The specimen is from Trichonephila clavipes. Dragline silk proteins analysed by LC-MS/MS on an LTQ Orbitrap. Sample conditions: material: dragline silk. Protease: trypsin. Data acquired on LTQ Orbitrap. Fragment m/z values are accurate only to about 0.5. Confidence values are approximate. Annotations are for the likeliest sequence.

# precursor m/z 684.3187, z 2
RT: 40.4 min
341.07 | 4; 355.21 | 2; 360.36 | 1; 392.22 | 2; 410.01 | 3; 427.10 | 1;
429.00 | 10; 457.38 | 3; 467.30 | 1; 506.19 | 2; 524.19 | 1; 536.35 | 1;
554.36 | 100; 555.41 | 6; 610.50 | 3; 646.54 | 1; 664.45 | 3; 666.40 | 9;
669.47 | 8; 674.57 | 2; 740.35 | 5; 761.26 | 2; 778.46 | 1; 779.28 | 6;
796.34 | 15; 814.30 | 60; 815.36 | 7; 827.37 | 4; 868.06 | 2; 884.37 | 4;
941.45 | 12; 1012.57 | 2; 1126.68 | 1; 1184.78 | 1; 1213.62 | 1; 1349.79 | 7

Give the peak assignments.
554.36 -> y6; 814.30 -> b10; 796.34 -> b10-H2O; 941.45 -> y11; 669.47 -> y7; 815.36 -> b10 isotope; 555.41 -> y6 isotope; 740.35 -> y8; 884.37 -> y10; 827.37 -> y9; 457.38 -> y5; 410.01 -> b5-NH3; 610.50 -> b8-H2O

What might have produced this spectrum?
GPSNAGGSADPPGGAR
Confidence: firm
Could also be: none

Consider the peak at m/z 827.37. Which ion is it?
m/z 827.37 is due to y9, that is, the last 9 residues (SADPPGGAR), charge 1+.